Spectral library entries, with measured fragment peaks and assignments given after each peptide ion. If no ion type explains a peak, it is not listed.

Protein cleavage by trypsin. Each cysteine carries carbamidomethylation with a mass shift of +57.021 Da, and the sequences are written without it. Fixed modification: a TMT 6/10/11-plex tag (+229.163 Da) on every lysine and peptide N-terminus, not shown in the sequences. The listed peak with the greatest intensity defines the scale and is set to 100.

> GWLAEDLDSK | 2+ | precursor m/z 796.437
463.305 100 = y2
473.272 42 = b2
558.356 23 = a3
586.353 52 = b3
691.407 86 = y4
786.427 18 = b5
806.449 50 = y5
901.468 14 = b6
1006.537 22 = y7
1129.569 25 = b8
Chance of being right: 99%

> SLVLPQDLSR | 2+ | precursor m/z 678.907
112.087 45 = immonium R-NH3
158.092 65 = y1-NH3
175.119 89 = y1
230.171 49 = whole tag
289.204 24 = a1
341.145 20 = internal PQD
430.284 39 = b2
490.261 62 = y4
529.353 66 = b3
541.256 13 = internal PQDLS
642.434 100 = b4
669.899 46 = parent-H2O^2
715.368 77 = y6
828.458 27 = y7
867.539 13 = b6
982.575 42 = b7
Chance of being right: 99%